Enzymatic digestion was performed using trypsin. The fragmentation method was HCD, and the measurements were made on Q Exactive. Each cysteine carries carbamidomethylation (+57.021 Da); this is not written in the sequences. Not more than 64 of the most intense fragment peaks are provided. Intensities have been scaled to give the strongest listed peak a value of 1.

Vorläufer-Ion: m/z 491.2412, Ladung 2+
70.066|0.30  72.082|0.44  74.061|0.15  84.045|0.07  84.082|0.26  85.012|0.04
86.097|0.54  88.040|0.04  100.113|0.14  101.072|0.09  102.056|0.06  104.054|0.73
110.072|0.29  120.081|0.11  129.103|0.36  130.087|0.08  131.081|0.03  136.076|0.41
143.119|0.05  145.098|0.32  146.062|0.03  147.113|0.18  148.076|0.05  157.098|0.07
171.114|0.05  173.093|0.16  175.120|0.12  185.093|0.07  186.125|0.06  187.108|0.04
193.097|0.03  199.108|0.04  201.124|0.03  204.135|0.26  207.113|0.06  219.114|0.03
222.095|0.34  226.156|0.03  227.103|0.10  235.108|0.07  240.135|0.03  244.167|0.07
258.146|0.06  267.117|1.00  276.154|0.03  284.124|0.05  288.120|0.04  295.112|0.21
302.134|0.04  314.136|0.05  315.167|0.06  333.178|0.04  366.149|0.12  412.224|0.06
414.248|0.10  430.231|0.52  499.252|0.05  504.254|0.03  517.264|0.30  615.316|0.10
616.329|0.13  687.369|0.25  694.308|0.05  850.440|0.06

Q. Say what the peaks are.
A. y1 147.113; y2 204.135; y3 333.178; y4 430.231; y5 517.264; y6 616.329; y7 687.369; y8 850.440; b2 295.112; b3 366.149; y1-H2O 129.103; y1-NH3 130.087; y2-H2O 186.125; y2-NH3 187.108; y3-H2O 315.167; y4-H2O 412.224; y5-H2O 499.252; a2 267.117; internal AV-CO 143.119; internal SP-CO 157.098; internal AV 171.114; internal SP 185.093; internal PE-CO 199.108; internal YA-CO 207.113; internal PE 227.103; internal YA 235.108; internal AVS-H2O 240.135; internal AVS 258.146; internal PEG 284.124; internal SPE 314.136; Imm-P 70.066; Imm-V 72.082; Imm-E-H2O 84.045; Imm-K-NH3 84.082; Imm-E 102.056; Imm-M 104.054; Imm-Y 136.076

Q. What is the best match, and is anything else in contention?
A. MYAVSPEGK
Confidence: 99%

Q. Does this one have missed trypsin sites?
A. No missed cleavages.

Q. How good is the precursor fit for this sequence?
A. Computed m/z 491.2391, giving +4.2 ppm error.

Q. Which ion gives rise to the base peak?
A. What appears at m/z 267.117 is a2, namely the first 2 residues (MY), charge 1+, minus CO.

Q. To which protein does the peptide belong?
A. Cell surface protein (yxaL_3, A0A2C9CHV5, Kuenenia stuttgartiensis), residues 129 to 137.